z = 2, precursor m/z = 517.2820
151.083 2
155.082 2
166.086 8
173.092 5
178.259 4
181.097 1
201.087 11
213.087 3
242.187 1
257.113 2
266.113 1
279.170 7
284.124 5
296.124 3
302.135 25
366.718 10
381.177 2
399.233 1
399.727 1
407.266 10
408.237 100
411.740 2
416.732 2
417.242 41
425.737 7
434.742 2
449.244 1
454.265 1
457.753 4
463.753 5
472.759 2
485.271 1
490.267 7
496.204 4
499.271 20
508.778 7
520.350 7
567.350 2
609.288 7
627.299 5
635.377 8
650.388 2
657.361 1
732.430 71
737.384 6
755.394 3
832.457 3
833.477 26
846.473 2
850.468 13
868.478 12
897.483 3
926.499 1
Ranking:
1. AETPDIKLF: 99%
Mods: none
Molecular formula: C48H76N10O15
Monoisotopic mass: 1032.5492 Da
Precursor mass error: +0.3 ppm
Matched intensity: 84%
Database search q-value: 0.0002
Protein: Small ribosomal subunit protein uS7 (RPS5, P46782)
Species: Homo sapiens
Precursor neutral mass: 1032.549 Da
Residues whose order the peaks leave open: A1-E2
Fragment annotation:
* 166.086 = y(1)
* 173.092 = a(2)
* 201.087 = b(2)
* 213.087 = int. PD
* 242.187 = int. IK
* 279.170 = y(2)
* 284.124 = b(3)-H2O
* 302.135 = b(3)
* 366.718 = y(6)^2
* 381.177 = b(4)-H2O
* 407.266 = y(3)
* 408.237 = y(7)-H2O^2
* 417.242 = y(7)^2
* 425.737 = b(8)-H2O^2
* 434.742 = b(8)^2
* 454.265 = int. PDIK
* 472.759 = y(8)-H2O^2
* 496.204 = b(5)-H2O
* 520.350 = y(4)
* 567.350 = int. PDIKL
* 609.288 = b(6)-H2O
* 627.299 = b(6)
* 635.377 = y(5)
* 732.430 = y(6)
* 737.384 = b(7)-H2O
* 755.394 = b(7)
* 833.477 = y(7)
* 850.468 = b(8)-H2O
* 868.478 = b(8)

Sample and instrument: Origin (species): Homo sapiens. Sample conditions: material: brain tumor tissue; clinical group: medulloblastoma; extract: HLA class I immunoprecipitation (W6/32). No protease was used to prepare these peptides. Instrument: Orbitrap Fusion Lumos, CID.